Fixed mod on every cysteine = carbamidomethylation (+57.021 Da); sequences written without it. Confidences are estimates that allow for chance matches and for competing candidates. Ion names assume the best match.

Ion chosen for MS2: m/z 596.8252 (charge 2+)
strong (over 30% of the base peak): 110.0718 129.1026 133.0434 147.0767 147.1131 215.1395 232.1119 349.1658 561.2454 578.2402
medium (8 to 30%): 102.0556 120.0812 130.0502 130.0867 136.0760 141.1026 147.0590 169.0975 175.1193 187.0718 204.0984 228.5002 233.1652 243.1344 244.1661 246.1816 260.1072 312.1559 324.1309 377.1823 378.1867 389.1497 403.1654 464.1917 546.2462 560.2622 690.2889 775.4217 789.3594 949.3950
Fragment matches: {"y1 +K": 147.1131, "y2 +V": 246.1816, "y7": 775.4217, "y1-18": 129.1026, "y1-17": 130.0867}
Best match: TSTKVDISDVK [0.75] or something unlisted [0.25]

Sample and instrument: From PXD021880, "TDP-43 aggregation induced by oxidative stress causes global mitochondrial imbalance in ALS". The sample material stems from Mus musculus. Digestion: trypsin. Mass spectrometer used: Q Exactive HF. These are deconvoluted peaks, so an ion of higher charge, the precursor included, can appear at its 1+ m/z.